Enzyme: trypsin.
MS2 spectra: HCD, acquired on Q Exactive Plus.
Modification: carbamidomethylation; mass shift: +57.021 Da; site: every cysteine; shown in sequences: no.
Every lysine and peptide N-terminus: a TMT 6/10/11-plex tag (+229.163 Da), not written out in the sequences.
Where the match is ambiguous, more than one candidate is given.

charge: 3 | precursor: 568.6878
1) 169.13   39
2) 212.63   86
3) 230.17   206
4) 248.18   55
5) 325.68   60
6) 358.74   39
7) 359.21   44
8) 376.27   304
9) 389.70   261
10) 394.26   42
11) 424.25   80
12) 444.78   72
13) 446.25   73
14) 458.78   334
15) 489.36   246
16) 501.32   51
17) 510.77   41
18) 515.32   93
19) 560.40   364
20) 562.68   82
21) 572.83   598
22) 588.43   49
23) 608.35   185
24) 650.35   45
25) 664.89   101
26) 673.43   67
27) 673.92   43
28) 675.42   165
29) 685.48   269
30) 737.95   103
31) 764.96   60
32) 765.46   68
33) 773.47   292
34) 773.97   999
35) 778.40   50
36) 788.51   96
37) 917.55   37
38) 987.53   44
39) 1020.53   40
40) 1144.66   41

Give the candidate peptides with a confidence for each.
EKAEIDAIK
Est. probability: 99%

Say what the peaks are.
230.17 is cleaved tag, 358.74 is b2^2, 359.21 is b1, 376.27 is y1, 394.26 is b3^2, 458.78 is b4^2, 489.36 is y2, 515.32 is b5^2, 560.40 is y3, 562.68 is parent-H2O^3, 572.83 is b6^2, 608.35 is b7^2, 664.89 is b8^2, 673.43 is y8^2, 675.42 is y4, 788.51 is y5, 917.55 is y6, 1144.66 is b6

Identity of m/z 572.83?
m/z 572.83 corresponds to b6^2, i.e. the first 6 residues (EKAEID), charge 2+.